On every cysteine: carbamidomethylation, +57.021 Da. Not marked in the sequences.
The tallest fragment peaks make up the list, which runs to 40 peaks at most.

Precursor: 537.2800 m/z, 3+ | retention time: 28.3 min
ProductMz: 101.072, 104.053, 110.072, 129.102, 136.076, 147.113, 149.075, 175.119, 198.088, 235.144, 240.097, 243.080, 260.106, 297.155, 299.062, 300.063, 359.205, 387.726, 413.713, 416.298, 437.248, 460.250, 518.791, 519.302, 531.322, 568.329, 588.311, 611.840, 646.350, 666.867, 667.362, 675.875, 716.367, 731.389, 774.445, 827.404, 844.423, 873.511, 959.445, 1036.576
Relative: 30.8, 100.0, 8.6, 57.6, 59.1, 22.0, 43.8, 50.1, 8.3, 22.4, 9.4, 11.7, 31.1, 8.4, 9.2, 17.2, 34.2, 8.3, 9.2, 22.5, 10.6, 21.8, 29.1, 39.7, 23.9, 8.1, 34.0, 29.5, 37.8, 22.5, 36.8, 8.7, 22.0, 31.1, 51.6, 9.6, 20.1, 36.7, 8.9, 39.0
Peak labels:
175.119 → y1
416.298 → y3
531.322 → y4
646.350 → y5
774.445 → y6
387.726 → y6++
873.511 → y7
1036.576 → y8
518.791 → y8++
568.329 → y9++
611.840 → y10++
675.875 → y11++
260.106 → b2
666.867 → y11-H2O++
667.362 → y11-NH3++
731.389 → y12-NH3++
243.080 → b2-NH3
101.072 → imm(Q)
104.053 → imm(M)
136.076 → imm(Y)
Ranked matches:
1. MQQSVYVKDDKIR: 90%
Calculated monoisotopic mass: 1608.8294 Da
Mass error: -7.0 ppm
Matched intensity: 62%
Protein match: Kinectin (KTN1, Q86UP2)
Location: 671-683
Taxon: Homo sapiens
Neutral mass: 1608.818 Da
Order taken from the database: M1-Q2, K11-I12

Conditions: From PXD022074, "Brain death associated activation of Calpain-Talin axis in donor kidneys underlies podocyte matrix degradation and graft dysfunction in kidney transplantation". Species of origin: Homo sapiens. The sample: run type: fraction series; material: kidney cortex biopsy, pooled; fraction: gel slice 06. The digestion used trypsin. Acquisition instrument: Q Exactive HF.